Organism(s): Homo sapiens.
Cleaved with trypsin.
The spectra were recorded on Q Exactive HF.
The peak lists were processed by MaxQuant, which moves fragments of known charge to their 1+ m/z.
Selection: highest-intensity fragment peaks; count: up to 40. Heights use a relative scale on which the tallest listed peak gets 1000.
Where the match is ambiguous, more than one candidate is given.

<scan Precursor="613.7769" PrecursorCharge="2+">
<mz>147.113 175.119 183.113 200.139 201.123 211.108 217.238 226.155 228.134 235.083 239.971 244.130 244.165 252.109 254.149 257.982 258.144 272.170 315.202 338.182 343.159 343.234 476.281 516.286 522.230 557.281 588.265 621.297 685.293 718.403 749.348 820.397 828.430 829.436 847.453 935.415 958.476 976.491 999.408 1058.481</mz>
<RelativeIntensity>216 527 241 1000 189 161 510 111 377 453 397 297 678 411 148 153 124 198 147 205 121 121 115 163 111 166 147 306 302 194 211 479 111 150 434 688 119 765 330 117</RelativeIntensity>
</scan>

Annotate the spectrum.
  200.139 a2
  935.415 y8-64
  175.119 y1
  228.134 b2
  999.408 y8
  621.297 y5-64
  685.293 y5
  749.348 y6-64
  211.108 b2-17
  343.159 b3
  522.230 y4

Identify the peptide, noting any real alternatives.
NLDAQYEM(+15.99)AR
Match confidence: confident

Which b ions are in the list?
b2 and b3.